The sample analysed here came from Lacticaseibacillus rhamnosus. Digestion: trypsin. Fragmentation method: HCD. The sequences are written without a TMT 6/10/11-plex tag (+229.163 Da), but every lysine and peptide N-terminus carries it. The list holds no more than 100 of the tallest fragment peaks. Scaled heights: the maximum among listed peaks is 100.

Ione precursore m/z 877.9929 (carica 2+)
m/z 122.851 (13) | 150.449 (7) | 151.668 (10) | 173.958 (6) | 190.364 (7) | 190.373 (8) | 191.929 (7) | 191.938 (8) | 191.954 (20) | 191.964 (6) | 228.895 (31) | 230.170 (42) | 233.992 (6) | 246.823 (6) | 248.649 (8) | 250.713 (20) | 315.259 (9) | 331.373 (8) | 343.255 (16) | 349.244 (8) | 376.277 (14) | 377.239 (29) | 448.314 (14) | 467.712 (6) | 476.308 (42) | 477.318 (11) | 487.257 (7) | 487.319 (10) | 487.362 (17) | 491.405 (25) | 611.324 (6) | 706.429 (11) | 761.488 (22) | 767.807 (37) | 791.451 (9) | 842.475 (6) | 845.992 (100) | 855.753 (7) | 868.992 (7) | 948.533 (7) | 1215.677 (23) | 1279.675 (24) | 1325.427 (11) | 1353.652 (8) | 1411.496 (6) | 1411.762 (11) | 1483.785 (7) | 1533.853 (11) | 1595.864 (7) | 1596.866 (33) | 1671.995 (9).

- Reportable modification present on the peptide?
  Yes, it is modified: oxidation on M6.

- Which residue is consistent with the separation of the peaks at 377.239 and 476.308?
  Measured gap 99.069 versus residue mass 99.068: a match to valine (V).

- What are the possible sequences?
  FVPTLM[Oxidation]DQTTK [near certain]

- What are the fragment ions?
  * 230.170 = whole tag
* 349.244 = a1
* 376.277 = y1
* 377.239 = b1
* 448.314 = a2
* 476.308 = b2
* 706.429 = y4
* 845.992 = precursor-64^2
* 868.992 = precursor-18^2
* 1215.677 = y9-64
* 1279.675 = y9

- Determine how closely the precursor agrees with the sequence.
  The error is +1.3 ppm, given a calculated m/z of 877.9918.